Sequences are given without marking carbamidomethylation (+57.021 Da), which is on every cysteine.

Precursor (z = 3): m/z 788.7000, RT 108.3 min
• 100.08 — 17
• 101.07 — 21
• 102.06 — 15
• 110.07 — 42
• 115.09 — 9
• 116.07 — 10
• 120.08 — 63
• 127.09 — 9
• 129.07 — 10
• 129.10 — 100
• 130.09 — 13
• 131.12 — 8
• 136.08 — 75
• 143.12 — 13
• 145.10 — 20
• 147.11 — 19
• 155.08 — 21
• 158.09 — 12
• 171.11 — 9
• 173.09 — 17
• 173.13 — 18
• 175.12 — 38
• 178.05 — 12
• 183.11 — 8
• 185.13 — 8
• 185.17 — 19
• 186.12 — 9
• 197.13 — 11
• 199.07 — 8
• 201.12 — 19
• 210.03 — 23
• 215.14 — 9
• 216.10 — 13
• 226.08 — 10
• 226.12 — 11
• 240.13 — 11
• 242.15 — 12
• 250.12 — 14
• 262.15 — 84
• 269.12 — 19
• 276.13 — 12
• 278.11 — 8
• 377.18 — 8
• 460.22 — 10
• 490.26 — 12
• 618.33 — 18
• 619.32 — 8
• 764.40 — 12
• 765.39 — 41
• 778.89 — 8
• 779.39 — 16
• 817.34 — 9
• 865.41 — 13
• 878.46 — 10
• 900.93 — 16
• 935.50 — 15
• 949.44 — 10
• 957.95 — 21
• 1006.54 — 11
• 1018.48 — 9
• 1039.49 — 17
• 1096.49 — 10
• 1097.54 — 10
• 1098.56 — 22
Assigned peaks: 101.07 is Imm-Q; 120.08 is Imm-F; 129.07 is internal-AG; 136.08 is Imm-Y; 143.12 is internal-GI-CO; 145.10 is a2+; 155.08 is b2-H2O+; 158.09 is y1-NH3+; 171.11 is internal-GI; 173.09 is b2+; 175.12 is y1+; 216.10 is internal-TN; 242.15 is internal-QI; 250.12 is internal-NY-CO; 262.15 is y2+; 269.12 is b3-H2O+; 276.13 is internal-FQ; 278.11 is internal-NY; 377.18 is y3+; 460.22 is internal-DRST; 490.26 is y4+; 618.33 is y5+; 765.39 is y6+; 779.39 is y13++; 865.41 is y15++; 900.93 is y16++; 935.50 is y8+; 949.44 is y17-NH3++; 957.95 is y17++; 1039.49 is y18++; 1098.56 is y9+
Candidate peptides:
1. ATNYNAGDRSTDYGIFQIN[+0.9840]SR, near certain, 99%
Modified residues: deamidation on N19
Molecular formula: C100H150N30O37
Error: +0.1 ppm
Share of listed intensity explained: 57%
Source protein: Lysozyme C (LYZ, P61626)
Location: 60-80
Taxon: Homo sapiens
Order not fixed by the main ion series: A1-T2, G7-D8, R9-D12, G14-I15

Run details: The sample material stems from Homo sapiens. Digested with trypsin. Fragmentation technique: HCD.